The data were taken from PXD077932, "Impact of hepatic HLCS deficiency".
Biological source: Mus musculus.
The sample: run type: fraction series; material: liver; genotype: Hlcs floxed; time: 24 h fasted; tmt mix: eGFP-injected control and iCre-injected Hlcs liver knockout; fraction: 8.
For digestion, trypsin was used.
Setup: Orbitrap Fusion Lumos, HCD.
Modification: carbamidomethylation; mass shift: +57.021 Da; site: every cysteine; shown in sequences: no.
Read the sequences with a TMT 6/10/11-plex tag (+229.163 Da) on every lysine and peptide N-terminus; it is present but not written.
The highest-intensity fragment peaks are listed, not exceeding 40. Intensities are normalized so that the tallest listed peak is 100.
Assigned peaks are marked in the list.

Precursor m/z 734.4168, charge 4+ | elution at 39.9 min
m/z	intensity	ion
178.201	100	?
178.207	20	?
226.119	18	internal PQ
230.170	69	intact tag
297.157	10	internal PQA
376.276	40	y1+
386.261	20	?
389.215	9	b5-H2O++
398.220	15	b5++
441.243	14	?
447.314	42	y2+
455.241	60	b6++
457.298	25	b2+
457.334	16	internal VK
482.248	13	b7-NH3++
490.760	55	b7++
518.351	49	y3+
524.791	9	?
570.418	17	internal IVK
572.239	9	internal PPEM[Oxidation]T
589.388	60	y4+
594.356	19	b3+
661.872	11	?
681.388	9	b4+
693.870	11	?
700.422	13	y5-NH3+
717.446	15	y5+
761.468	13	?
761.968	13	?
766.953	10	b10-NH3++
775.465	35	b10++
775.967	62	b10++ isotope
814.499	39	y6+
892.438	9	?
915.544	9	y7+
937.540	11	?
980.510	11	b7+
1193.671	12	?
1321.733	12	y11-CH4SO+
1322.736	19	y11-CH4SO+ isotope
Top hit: INHSNNAIVKPPEM[Oxidation]TPQAAAK
Confidence: 99%
Mods: oxidation on M14
Matched intensity: 76%
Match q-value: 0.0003
Organism: Mus musculus
Precursor neutral mass: 2933.638 Da
Stretches of unproven order: I1-N2, I8-K10, P11-M14